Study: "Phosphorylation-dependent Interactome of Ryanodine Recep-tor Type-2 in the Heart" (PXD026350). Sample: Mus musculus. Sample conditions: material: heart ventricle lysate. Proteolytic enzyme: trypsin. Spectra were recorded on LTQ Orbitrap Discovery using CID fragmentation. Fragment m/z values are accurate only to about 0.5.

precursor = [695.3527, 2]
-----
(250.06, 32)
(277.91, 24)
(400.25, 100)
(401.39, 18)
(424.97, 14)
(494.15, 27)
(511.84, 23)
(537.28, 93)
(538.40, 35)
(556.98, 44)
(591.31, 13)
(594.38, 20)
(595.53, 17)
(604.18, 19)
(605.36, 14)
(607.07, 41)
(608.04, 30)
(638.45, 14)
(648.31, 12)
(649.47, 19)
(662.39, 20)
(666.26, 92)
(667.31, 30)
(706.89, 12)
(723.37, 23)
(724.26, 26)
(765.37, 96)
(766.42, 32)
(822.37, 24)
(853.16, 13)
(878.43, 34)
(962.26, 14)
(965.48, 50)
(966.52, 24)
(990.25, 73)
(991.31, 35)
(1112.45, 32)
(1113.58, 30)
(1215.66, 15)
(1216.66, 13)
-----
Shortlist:
* [+57.0215]-GYFSLVEHPQR (confidence 75%)
* something else (confidence 25%)
What each peak is:
- a2, 250.06
- b2, 277.91
- y3, 400.25
- y3 M+1, 401.39
- b3, 424.97
- b4-H2O, 494.15
- y4, 537.28
- y4 M+1, 538.40
- y9²⁺, 556.98
- y10²⁺, 638.45
- y5-H2O, 648.31
- y5, 666.26
- y5 M+1, 667.31
- b6, 724.26
- y6, 765.37
- y6 M+1, 766.42
- b7, 853.16
- y7, 878.43
- y8, 965.48
- y8 M+1, 966.52
- b8, 990.25
- b8 M+1, 991.31
- y9, 1112.45
- b10, 1215.66
- b10 M+1, 1216.66